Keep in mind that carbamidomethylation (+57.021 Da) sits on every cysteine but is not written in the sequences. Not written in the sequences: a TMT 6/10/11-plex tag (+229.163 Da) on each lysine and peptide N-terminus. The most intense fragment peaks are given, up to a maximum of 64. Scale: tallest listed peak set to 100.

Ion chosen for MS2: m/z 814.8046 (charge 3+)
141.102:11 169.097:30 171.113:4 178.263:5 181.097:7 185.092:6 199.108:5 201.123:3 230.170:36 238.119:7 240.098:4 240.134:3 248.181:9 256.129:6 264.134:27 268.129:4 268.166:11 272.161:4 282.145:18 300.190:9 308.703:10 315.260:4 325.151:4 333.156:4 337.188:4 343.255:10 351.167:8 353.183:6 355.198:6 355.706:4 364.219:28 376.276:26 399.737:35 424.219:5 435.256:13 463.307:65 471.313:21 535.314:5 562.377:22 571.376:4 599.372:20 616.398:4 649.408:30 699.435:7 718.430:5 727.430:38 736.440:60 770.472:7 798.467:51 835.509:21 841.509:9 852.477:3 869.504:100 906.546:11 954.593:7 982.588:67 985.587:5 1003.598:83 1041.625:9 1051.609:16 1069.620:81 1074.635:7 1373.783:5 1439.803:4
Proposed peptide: LQQQAALSPTTAPAVSSVSK
Certainty: 99%
Runners-up: none in contention
Error: +1.0 ppm
Bonds covered: 17 of 19
Measured neutral mass: 2441.392 Da
Stretches of unproven order: P9-T11
Identified fragments: 869.504 is b6, 1003.598 is y8, 1069.620 is b8, 982.588 is b7, 463.307 is y2, 736.440 is y5, 798.467 is b5, 727.430 is b4, 230.170 is cleaved tag, 169.097 is int. AP, 649.408 is y4, 376.276 is y1, 562.377 is y3, 835.509 is y6, 471.313 is b2, 599.372 is b3, 1051.609 is b8-H2O, 268.166 is int. PAV, 141.102 is int. AP-CO, 906.546 is y7, 343.255 is b1, 1041.625 is a8, 841.509 is a6, 954.593 is a7, 181.097 is int. PT-H2O, 699.435 is a4, 1074.635 is y9, 770.472 is a5, 355.198 is int. PAVS, 185.092 is int. SP, 985.587 is y8-H2O, 1373.783 is y12, 718.430 is y5-H2O, 199.108 is int. PT, 171.113 is int. AV, 1439.803 is b12, 272.161 is int. ALS, 315.260 is a1, 571.376 is a3, 852.477 is b6-NH3, 240.134 is int. APA, 201.123 is int. LS

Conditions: Material from Cricetulus griseus was analysed. Sample details: tmt channels: CHO-K1-IgG cells, CHL-YN-IgG cells, lung tissue (triplicates); fraction: 12. Peptides were generated by digestion with trypsin. Spectra were acquired by HCD fragmentation; the instrument was Orbitrap Fusion Lumos.